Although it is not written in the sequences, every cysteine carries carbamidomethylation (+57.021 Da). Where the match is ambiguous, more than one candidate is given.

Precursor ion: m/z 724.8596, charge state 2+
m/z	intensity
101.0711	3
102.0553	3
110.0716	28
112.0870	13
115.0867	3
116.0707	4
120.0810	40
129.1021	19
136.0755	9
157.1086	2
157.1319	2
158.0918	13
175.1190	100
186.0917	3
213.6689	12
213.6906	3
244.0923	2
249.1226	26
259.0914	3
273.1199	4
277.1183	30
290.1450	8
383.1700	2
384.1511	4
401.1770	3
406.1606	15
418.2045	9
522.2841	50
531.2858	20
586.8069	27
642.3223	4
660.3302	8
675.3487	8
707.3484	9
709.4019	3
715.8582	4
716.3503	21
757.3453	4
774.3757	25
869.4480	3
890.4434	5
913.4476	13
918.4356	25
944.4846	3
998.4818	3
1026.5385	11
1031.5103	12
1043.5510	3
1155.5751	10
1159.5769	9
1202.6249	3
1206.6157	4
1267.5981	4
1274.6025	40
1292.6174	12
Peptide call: FEELRNEIQDR (99%)
Modifications: none
Calculated monoisotopic mass: 1447.7056 Da
Intensity explained: 80%
Bonds covered: 8 of 10
Taxon: Dreissena polymorpha
Fragment matches:
mz,ion
101.0711,imm(Q)
102.0553,imm(E)
112.0870,imm(R-NH3)
120.0810,imm(F)
157.1086,y1-H2O
158.0918,y1-NH3
175.1190,y1
244.0923,internal-NE
249.1226,a2
259.0914,internal-EE
273.1199,y2-NH3
277.1183,b2
290.1450,y2
401.1770,y3-NH3
406.1606,b3
418.2045,y3
522.2841,y8++
531.2858,y4
586.8069,y9++
642.3223,y5-H2O
660.3302,y5
675.3487,b5
715.8582,precursor-H2O++
716.3503,precursor-NH3++
757.3453,y6-NH3
774.3757,y6
913.4476,y7-NH3
918.4356,b7
1026.5385,y8-NH3
1031.5103,b8
1043.5510,y8
1155.5751,y9-NH3
1159.5769,b9
1274.6025,b10

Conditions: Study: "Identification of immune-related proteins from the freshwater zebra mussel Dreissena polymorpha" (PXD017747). The sample was taken from Dreissena polymorpha. Protease for the digest: trypsin. The instrument in this experiment was Q Exactive HF.